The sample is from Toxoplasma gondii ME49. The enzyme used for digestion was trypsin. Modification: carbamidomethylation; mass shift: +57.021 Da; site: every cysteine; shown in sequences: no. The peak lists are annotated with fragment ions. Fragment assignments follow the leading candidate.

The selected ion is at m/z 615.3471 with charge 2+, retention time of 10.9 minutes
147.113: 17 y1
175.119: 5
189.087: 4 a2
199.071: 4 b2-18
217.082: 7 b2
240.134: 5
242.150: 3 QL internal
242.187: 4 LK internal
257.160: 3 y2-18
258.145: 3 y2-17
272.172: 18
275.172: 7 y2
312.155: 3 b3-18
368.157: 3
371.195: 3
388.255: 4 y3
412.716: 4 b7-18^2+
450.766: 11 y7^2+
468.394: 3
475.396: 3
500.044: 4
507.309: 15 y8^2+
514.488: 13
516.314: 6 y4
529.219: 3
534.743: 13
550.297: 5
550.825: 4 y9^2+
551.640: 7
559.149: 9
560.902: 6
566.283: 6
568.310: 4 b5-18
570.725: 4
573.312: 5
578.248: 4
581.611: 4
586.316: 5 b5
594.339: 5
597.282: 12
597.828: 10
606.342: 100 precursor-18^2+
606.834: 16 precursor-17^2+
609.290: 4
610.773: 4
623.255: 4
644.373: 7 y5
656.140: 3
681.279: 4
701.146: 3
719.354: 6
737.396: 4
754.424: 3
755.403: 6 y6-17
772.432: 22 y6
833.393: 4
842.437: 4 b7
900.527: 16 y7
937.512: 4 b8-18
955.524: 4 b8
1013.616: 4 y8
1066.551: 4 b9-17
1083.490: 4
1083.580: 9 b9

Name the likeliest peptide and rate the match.
ESLKQQQLQK (99%)

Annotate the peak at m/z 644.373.
m/z 644.373 is assigned as y5, that is, the last 5 residues (QQLQK), charge 1+.

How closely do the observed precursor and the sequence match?
The m/z calculates to 615.3461, so the error is +1.7 ppm.

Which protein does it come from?
Eukaryotic translation initiation factor 3 subunit H (TGME49_251500, A0A125YRK5), residues 496 to 505.

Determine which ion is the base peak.
The ion at m/z 606.342 is precursor-18^2+, corresponding to the whole peptide after loss of water.